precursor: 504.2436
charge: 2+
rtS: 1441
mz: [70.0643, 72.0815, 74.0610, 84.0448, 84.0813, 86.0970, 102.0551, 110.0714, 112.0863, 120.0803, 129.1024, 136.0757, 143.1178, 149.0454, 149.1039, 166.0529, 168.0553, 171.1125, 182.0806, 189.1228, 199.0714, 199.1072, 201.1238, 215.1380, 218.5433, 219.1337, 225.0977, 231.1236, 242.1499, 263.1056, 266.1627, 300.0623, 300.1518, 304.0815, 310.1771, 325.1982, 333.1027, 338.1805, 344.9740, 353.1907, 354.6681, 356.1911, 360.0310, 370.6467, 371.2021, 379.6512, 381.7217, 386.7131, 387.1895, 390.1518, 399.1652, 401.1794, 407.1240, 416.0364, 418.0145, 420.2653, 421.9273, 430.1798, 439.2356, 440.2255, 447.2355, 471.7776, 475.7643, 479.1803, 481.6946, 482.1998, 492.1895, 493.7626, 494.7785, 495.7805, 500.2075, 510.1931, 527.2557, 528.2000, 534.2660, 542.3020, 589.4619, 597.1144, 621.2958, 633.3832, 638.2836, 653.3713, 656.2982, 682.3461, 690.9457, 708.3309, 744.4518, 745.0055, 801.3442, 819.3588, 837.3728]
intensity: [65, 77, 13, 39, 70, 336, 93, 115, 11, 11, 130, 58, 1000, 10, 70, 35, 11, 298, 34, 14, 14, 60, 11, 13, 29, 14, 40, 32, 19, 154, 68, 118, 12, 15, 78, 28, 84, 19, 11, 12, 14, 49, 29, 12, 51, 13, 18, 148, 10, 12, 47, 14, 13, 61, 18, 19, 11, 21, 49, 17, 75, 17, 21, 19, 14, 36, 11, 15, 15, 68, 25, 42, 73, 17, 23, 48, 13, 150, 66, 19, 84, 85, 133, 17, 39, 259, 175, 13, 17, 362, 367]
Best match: GIESSSHKY
Match confidence: 0.99
Other possibilities: -
Monoisotopic mass: 1006.4720 Da
Precursor error: +0.7 ppm
Intensity explained: 55%
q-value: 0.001
Protein match: Delta(24)-sterol reductase (DHCR24, Q15392)
Position in protein: 172-180
Order taken from the database: G1-I2
Matched peaks: 84.0448 imm E-H2O; 84.0813 imm K-NH3; 86.0970 imm L/I; 102.0551 imm E; 110.0714 imm H; 136.0757 imm Y; 143.1178 a2+; 171.1125 b2+; 182.0806 y1+; 225.0977 internal SH; 266.1627 internal HK; 300.1518 b3+; 310.1771 y2+; 353.1907 internal SHK; 354.6681 y6++; 387.1895 b4+; 440.2255 internal SSHK; 447.2355 y3+; 534.2660 y4+; 621.2958 y5+; 708.3309 y6+; 819.3588 y7-H2O+; 837.3728 y7+

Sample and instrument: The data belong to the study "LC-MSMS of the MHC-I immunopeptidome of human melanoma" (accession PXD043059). Derived from Homo sapiens. Sample details: extract: MHC class I immunoprecipitated peptides. Protease treatment was omitted before the peptides were measured. Instrument used: orbitrap.